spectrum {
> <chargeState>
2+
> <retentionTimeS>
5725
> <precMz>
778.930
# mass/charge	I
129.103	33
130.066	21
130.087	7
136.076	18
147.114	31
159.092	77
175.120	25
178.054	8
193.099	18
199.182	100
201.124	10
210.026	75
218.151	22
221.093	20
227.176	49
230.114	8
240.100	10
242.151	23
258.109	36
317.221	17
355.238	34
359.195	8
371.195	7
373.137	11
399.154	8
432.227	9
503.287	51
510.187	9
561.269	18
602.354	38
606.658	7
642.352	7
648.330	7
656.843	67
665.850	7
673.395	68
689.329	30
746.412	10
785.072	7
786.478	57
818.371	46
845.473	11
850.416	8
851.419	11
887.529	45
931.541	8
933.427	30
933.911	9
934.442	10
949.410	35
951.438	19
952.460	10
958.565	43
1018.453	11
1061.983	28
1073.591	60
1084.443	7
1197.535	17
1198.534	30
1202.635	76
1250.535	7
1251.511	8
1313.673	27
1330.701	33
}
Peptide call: LLQEDATLAVADVAK (confidence 99%)
Formula: C68H117N17O24 | Cleavages seen: 12 of 14 | Residues the ladder does not order: A11-D12
Annotated peaks: y1-H2O = 129.103, y1-NH3 = 130.087, y1 = 147.114, a2 = 199.182, y2-NH3 = 201.124, y2 = 218.151, b2 = 227.176, int QE-CO = 230.114, int QE-H2O = 240.100, int LQ = 242.151, int QE = 258.109, y3 = 317.221, b3 = 355.238, int LQE = 371.195, int QED = 373.137, y5 = 503.287, y6 = 602.354, y13-H2O^2+ = 656.843, y13^2+ = 665.850, y7 = 673.395, y8 = 786.478, y9 = 887.529, y10 = 958.565, y11 = 1073.591, y12 = 1202.635, y13-NH3 = 1313.673, y13 = 1330.701
Further peaks fit a co-eluting peptide: IGEVHDGAATMDWMEQEQER, 3+, precursor 778.00. Ions: y1 = 175.120, y4 = 561.269, y5 = 689.329, y6 = 818.371, b9 = 850.416, y7 = 949.410, b12 = 1197.535

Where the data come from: Digest: trypsin. Measured on Q Exactive.